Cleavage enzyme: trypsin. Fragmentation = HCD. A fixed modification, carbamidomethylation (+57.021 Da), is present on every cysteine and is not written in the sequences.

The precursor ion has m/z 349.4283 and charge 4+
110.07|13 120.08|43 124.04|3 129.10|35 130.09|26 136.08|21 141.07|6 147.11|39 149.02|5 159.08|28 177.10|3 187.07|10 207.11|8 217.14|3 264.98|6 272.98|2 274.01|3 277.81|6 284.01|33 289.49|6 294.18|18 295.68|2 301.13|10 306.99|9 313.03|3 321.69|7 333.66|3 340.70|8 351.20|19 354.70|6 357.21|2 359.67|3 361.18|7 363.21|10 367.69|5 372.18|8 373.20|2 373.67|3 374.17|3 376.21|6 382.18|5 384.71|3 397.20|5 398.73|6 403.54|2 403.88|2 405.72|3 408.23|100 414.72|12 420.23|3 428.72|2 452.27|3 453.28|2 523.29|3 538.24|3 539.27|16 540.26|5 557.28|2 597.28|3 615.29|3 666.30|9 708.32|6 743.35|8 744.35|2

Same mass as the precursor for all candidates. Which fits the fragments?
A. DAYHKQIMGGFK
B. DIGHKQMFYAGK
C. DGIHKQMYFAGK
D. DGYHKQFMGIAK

A, peptide DAYHKQIMGGFK. Compare the matched b and y ions: 12 for A, 1 for B, 2 for C and 2 for D.

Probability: 99%
Marked peaks:
y1+ +K: 147.11
y2+ +F: 294.18
y3+ +G: 351.20
y4+ +G: 408.23
y5+ +M: 539.27
y9++: 523.29
y10+++ +Y: 403.54
b2+ +DA: 187.07
b5+ +YHK: 615.29
b6+ +Q: 743.35
b6++: 372.18
b7++ +I: 428.72
y1-H2O+: 129.10
y1-NH3+: 130.09
b5-H2O+: 597.28
a2+: 159.08
int(YH): 301.13
int(YHKQ): 557.28
imm. H: 110.07
imm. F: 120.08
imm. Y: 136.08
y10+++ 13C: 403.88